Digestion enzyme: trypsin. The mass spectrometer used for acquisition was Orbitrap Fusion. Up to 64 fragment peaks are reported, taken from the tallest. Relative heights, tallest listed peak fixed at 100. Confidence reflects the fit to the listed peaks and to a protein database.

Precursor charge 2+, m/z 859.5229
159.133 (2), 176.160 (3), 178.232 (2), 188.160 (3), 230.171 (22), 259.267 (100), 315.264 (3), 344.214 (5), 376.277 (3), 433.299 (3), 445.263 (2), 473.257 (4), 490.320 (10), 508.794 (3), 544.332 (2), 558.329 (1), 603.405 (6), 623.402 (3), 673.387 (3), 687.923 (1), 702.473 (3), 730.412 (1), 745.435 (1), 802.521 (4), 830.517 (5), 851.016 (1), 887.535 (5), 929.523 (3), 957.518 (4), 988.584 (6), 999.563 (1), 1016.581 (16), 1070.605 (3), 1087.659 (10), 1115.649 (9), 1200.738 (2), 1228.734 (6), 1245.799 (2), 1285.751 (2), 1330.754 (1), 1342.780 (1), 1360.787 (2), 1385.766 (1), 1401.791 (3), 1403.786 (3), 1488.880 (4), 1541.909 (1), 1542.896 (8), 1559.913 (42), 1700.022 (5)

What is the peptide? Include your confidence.
1) [TMT6plex]-NEK[TMT6plex]GEVIGGK[TMT6plex] | 99%

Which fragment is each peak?
376.277 y1, 433.299 y2, 490.320 y3, 603.405 y4, 702.473 y5, 1245.799 y8, 623.402 y8^2, 687.923 y9^2, 344.214 b1, 473.257 b2, 830.517 b3, 887.535 b4, 1016.581 b5, 508.794 b5^2, 1115.649 b6, 558.329 b6^2, 1228.734 b7, 1285.751 b8, 1342.780 b9, 999.563 b5-NH3, 445.263 a2, 802.521 a3, 988.584 a5, 1087.659 a6, 1200.738 a7, 851.016 p-NH3^2, 544.332 internal EK[TMT6plex]G, 230.171 intact tag

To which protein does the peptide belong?
Methionine--tRNA ligase (metG, P37465), residues 148 to 157.

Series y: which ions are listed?
y1, y2, y3, y4, y5, y8 and y9.

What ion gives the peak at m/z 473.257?
m/z 473.257 is b2: the first 2 residues (NE), charge 1+.